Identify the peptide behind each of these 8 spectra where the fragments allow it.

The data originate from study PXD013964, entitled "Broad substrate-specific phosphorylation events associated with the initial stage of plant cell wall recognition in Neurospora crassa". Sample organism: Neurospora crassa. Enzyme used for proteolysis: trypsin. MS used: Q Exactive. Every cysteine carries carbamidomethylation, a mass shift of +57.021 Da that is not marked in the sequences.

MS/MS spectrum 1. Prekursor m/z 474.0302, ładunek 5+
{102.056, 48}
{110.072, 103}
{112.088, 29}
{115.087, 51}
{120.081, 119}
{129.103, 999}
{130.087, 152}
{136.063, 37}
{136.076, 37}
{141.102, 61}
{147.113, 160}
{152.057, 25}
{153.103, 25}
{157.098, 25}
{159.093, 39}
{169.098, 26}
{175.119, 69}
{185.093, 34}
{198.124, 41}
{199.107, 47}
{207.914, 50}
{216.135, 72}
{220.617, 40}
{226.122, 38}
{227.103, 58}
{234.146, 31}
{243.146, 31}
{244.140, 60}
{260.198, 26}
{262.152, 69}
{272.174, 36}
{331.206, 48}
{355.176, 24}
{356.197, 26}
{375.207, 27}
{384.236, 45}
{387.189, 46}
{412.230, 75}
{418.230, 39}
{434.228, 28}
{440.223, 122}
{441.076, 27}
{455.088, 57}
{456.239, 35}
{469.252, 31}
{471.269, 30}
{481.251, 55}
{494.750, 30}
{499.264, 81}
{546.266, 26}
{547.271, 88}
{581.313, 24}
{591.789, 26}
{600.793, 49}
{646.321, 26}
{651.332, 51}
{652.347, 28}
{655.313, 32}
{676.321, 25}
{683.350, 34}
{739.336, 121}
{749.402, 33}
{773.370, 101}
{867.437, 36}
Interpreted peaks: [(147.11, "y1"), (234.15, "y2"), (418.23, "y4"), (547.27, "y5"), (676.32, "y6"), (773.37, "y7"), (387.19, "y7++"), (600.79, "y11++"), (244.14, "b2"), (129.10, "y1-H2O"), (130.09, "y1-NH3"), (216.14, "y2-H2O"), (157.10, "y3-H2O++"), (591.79, "y11-H2O++"), (412.23, "b4-H3PO4"), (499.26, "b5-H3PO4"), (683.35, "b13-H3PO4++"), (440.22, "int(PARD)"), (102.06, "imm. E"), (112.09, "imm. R-NH3")]
Possible sequences:
* RSS(ph)VSKPARDPSDKPEESPSK at M+2, 65%
* RSSVS(ph)KPARDPSDKPEESPSK at M+2, 15%
* RS(ph)SVSKPARDPSDKPEESPSK at M+2, 10%
Same sequence; the site is what is uncertain.
Organism: Neurospora crassa; Measured neutral mass: 2365.115 Da (M+2 peak)

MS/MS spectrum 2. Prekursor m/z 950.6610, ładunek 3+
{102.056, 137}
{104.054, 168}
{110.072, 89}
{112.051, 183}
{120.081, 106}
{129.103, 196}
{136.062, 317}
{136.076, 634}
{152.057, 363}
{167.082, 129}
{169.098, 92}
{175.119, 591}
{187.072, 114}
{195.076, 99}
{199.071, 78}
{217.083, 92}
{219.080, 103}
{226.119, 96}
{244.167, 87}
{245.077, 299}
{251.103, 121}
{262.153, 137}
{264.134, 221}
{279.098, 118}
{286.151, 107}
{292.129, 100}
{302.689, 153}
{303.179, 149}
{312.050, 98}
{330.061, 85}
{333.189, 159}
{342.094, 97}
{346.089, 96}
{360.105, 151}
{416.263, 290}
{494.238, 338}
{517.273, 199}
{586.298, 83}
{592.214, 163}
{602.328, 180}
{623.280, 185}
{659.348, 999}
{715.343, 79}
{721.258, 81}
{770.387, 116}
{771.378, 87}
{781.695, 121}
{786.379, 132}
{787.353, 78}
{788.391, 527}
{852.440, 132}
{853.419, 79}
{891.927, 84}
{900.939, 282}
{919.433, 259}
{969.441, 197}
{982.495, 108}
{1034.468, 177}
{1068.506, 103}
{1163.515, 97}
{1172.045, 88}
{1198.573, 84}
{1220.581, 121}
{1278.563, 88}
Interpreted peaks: [(175.12, "y1"), (303.18, "y2"), (416.26, "y3"), (602.33, "y5"), (659.35, "y6"), (788.39, "y7"), (919.43, "y8"), (1034.47, "y9"), (1163.52, "y10"), (286.15, "y2-NH3"), (770.39, "y7-H2O"), (592.21, "b7-H3PO4"), (721.26, "b8-H3PO4"), (187.07, "int(EG)"), (217.08, "int(ED-CO)"), (245.08, "int(ED)"), (251.10, "int(DY-CO)"), (279.10, "int(DY)"), (342.09, "int(DED-H2O)"), (346.09, "int(DDD)"), (360.11, "int(DED)"), (102.06, "imm. E"), (104.05, "imm. M"), (136.08, "imm. Y")]
Possible sequences:
* GAAS(ph)S(ph)GVEDEDDDYDEDMEGGELQR at M+1, 80%
* GAASS(ph)GVEDEDDDY(ph)DEDMEGGELQR at M+1, 5%
* GAAS(ph)SGVEDEDDDY(ph)DEDMEGGELQR at M+1, 5%
Same sequence; the site is what is uncertain.
Organism: Neurospora crassa; Measured neutral mass: 2848.961 Da (M+1 peak)

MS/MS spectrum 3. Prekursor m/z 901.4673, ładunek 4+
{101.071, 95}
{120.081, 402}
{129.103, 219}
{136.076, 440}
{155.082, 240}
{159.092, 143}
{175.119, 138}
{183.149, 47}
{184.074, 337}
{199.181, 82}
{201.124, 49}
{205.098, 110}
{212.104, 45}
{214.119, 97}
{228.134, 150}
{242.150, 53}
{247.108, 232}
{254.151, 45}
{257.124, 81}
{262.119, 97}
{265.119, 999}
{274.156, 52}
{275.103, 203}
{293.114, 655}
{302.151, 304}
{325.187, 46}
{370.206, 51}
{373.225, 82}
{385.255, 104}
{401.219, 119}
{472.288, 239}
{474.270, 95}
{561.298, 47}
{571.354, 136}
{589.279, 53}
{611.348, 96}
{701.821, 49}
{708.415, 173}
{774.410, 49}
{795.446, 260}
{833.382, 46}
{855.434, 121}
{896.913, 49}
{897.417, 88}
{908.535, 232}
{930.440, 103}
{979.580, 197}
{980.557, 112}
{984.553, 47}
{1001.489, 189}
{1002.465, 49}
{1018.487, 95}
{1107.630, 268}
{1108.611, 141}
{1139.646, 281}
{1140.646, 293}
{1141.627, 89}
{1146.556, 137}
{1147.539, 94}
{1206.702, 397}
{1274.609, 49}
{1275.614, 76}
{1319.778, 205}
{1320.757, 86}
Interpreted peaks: [(175.12, "y1"), (385.26, "y3"), (472.29, "y4"), (571.35, "y5"), (708.42, "y6"), (795.45, "y7"), (908.54, "y8"), (979.58, "y9"), (1107.63, "y10"), (1206.70, "y11"), (1319.78, "y12"), (293.11, "b2"), (897.42, "b16++"), (228.13, "y4-NH3++"), (275.10, "b2-H2O"), (265.12, "a2"), (155.08, "int(PG)"), (201.12, "int(LS)"), (205.10, "int(GF)"), (214.12, "int(NV)"), (254.15, "int(VPG)"), (302.15, "int(PGF)"), (401.22, "int(VPGF)"), (589.28, "int(PGFVGM)"), (101.07, "imm. Q"), (120.08, "imm. F"), (136.08, "imm. Y")]
Possible sequences:
* EYVPGFVGMNNIKDNDYLNVIVQALSHVSPLR at M+1, 65%
* EYVPGFVGMNNIKDNDYLN(deam)VIVQALSHVSPLR, 15%
* EYVPGFVGMNNIKDN(deam)DYLNVIVQALSHVSPLR, 5%
* other, 15%
The extra dalton could be deamidation or an isotope peak.
Organism: Neurospora crassa; Measured neutral mass: 3601.840 Da (M+1 peak)

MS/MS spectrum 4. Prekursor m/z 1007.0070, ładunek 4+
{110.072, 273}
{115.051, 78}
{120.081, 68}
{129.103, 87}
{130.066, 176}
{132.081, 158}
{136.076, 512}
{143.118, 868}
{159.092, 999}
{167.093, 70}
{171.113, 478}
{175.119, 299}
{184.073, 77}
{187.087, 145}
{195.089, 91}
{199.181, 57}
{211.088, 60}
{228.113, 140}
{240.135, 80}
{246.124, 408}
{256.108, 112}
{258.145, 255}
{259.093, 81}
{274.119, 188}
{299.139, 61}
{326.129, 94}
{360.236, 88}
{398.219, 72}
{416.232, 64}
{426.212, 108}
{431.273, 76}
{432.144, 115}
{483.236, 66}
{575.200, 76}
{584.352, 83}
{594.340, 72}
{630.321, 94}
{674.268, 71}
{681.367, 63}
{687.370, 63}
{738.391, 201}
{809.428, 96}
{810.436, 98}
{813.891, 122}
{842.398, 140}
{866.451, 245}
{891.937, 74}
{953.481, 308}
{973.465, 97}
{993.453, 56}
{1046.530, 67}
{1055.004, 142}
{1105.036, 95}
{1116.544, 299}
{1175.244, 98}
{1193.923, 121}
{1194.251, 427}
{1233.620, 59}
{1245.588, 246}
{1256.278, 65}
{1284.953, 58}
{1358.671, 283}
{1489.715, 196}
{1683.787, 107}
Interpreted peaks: [(175.12, "y1"), (360.24, "y3"), (431.27, "y4"), (594.34, "y5"), (681.37, "y6"), (738.39, "y7"), (809.43, "y8"), (866.45, "y9"), (953.48, "y10"), (1116.54, "y11"), (1245.59, "y12"), (1358.67, "y13"), (1489.72, "y14"), (813.89, "y15++"), (1683.79, "y16"), (842.40, "y16++"), (891.94, "y17++"), (973.47, "y18++"), (1055.00, "y19++"), (1193.92, "y34+++"), (171.11, "b2"), (258.15, "b3"), (240.14, "b3-H2O"), (426.21, "b4-H2O"), (483.24, "b5-H2O"), (143.12, "a2"), (115.05, "int(GG)"), (167.09, "int(GH-CO)"), (195.09, "int(GH)"), (246.12, "int(SW-CO)"), (256.11, "int(SW-H2O)"), (274.12, "int(SW)"), (326.13, "int(GHM)"), (110.07, "imm. H"), (136.08, "imm. Y"), (159.09, "imm. W"), (810.44, "y8 iso1"), (1194.25, "y34+++ iso1")]
Possible sequences:
* GLSWGGSLIRPEATGYGLVYYVGHMLEYSGAGSYAGKR at M+2, 99%
Molecular formula: C183H272N48O53S; Bonds covered: 21 of 37; Organism: Neurospora crassa; Measured neutral mass: 4023.999 Da (M+2 peak); Stretches of unproven order: G1-L2, G5-V19, G36-K37

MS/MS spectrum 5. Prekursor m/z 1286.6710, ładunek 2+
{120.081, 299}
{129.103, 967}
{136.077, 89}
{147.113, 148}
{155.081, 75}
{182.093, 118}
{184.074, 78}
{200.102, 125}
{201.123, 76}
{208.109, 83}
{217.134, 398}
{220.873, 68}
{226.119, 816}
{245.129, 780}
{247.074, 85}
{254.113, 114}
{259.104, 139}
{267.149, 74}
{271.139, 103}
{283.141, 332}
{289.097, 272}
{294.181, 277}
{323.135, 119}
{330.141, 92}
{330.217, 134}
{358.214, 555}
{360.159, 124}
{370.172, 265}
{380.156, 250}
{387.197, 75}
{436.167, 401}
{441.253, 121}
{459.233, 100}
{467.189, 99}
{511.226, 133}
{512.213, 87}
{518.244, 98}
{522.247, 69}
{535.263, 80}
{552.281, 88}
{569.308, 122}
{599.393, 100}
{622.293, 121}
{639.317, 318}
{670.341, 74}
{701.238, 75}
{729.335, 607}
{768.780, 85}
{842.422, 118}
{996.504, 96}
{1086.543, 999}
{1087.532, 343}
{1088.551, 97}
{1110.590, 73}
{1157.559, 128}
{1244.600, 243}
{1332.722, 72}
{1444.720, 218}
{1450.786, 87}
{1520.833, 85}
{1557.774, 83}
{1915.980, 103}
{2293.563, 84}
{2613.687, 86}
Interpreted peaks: [(147.11, "y1"), (294.18, "y2"), (441.25, "y3"), (569.31, "y4"), (729.34, "y5"), (842.42, "y6"), (1086.54, "y8"), (1244.60, "y10"), (1444.72, "y12"), (200.10, "b2"), (271.14, "b3"), (129.10, "y1-H2O"), (552.28, "y4-NH3"), (670.34, "y11-H2O++"), (182.09, "b2-H2O"), (254.11, "b3-NH3"), (511.23, "b6-H2O"), (512.21, "b6-NH3"), (639.32, "b7-H2O"), (1110.59, "b11-NH3"), (259.10, "int(SGN)"), (330.14, "int(ASGN)"), (358.21, "int(PFI)"), (387.20, "int(SGNK)"), (436.17, "int(CQF)"), (518.24, "int(PFIC)"), (120.08, "imm. F")]
Possible sequences:
* QAASGNKPFILSLSAPFICQFFK at M+1, 99%
Molecular formula: C121H183N29O31S; Bonds covered: 11 of 22; Organism: Neurospora crassa; Measured neutral mass: 2571.327 Da (M+1 peak); Stretches of unproven order: Q1-A2, S4-L11, S12-L13, S14-A15, P16-F17

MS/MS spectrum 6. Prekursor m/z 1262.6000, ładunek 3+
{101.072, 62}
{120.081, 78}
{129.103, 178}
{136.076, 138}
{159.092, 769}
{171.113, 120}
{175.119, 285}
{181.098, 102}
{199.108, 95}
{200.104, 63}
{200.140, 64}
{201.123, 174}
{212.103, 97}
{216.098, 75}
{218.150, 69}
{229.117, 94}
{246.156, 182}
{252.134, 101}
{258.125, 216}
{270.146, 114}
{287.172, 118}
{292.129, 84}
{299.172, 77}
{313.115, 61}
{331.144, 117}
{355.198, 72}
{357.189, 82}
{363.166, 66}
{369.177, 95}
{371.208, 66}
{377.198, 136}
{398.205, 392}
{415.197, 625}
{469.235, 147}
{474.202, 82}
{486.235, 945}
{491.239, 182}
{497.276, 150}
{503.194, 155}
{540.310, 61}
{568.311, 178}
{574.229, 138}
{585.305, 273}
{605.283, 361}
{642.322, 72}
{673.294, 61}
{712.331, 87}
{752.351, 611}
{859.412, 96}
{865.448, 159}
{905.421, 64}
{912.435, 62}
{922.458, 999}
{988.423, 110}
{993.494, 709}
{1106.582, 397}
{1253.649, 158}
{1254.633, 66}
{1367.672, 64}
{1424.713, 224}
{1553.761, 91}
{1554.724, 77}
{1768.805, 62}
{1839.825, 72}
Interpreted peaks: [(175.12, "y1"), (246.16, "y2"), (377.20, "y3"), (491.24, "y4"), (605.28, "y5"), (752.35, "y6"), (922.46, "y8"), (993.49, "y9"), (1106.58, "y10"), (1253.65, "y11"), (1424.71, "y13"), (1553.76, "y14"), (229.12, "b2"), (415.20, "b3"), (486.24, "b4"), (585.31, "b5"), (642.32, "b6"), (988.42, "b9"), (905.42, "y8-NH3"), (201.12, "a2"), (171.11, "int(AV)"), (181.10, "int(PT-H2O)"), (199.11, "int(PT)"), (200.10, "int(AQ)"), (216.10, "int(SQ)"), (252.13, "int(APT-H2O)"), (258.13, "int(WA)"), (270.15, "int(APT)"), (292.13, "int(AGY)"), (299.17, "int(AQV)"), (331.14, "int(CAV)"), (363.17, "int(AGYA)"), (371.21, "int(IWA)"), (398.21, "int(PTAQ)"), (497.28, "int(PTAQV)"), (568.31, "int(PTAQVA)"), (101.07, "imm. Q"), (120.08, "imm. F"), (136.08, "imm. Y"), (159.09, "imm. W")]
Possible sequences:
* DIWAVGDCAVAGYAPTAQVASQEGNFLAGLFNNMAR at M+1, 90%
Molecular formula: C166H250N46O52S2; Bonds covered: 18 of 35; Organism: Neurospora crassa; Measured neutral mass: 3784.778 Da (M+1 peak); Stretches of unproven order: D1-I2, D7-A9, V10-Q22, G24-N25, G29-L30

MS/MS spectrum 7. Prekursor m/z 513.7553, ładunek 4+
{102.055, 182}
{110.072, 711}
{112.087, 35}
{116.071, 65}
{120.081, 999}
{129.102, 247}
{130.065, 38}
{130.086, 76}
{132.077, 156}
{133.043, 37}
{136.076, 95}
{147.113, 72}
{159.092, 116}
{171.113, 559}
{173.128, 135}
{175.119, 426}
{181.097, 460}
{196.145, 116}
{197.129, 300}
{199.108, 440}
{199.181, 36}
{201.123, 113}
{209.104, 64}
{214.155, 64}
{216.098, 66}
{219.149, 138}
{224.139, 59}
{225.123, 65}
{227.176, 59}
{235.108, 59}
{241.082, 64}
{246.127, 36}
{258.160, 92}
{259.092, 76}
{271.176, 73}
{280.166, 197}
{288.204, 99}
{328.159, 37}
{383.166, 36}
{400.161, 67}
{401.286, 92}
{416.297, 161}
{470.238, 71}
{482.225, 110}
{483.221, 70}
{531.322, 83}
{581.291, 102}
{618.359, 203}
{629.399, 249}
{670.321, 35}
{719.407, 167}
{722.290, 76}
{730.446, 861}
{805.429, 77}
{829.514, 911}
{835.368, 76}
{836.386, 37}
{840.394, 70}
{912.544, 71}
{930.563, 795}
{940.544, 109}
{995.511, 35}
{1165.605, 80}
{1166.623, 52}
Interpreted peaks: -
Possible sequences: unknown
Measured neutral mass: 2050.992 Da

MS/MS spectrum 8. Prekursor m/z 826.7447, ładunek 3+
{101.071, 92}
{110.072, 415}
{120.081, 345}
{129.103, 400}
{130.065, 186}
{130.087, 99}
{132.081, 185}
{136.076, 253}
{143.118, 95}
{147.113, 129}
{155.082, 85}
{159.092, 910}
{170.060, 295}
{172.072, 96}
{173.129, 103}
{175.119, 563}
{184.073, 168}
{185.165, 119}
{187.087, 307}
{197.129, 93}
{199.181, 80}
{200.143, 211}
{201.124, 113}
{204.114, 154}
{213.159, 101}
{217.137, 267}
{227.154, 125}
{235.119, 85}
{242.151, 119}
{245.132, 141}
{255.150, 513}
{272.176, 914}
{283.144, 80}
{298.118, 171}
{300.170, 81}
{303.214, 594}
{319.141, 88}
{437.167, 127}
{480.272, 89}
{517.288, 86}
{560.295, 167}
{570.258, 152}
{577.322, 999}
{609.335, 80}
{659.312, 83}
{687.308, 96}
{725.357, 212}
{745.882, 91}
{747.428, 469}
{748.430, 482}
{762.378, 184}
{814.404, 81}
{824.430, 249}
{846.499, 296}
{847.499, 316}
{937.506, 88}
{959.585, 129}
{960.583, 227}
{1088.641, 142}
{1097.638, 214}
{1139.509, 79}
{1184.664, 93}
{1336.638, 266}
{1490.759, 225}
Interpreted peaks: [(175.12, "y1"), (303.21, "y2"), (725.36, "y6"), (824.43, "y7"), (937.51, "y8"), (1490.76, "y14"), (745.88, "y14++"), (300.17, "b2"), (517.29, "y9-NH3++"), (272.18, "a2"), (437.17, "int(SSFD)"), (110.07, "imm. H"), (120.08, "imm. F"), (136.08, "imm. Y"), (159.09, "imm. W")]
Possible sequences:
* WISSFDIHPGGDNLIVGSYDKR at M+2, 90%
Molecular formula: C112H166N30O34; Bonds covered: 7 of 21; Organism: Neurospora crassa; Measured neutral mass: 2477.212 Da (M+2 peak); Stretches of unproven order: W1-I2, S3-H8, P9-L14, G17-D20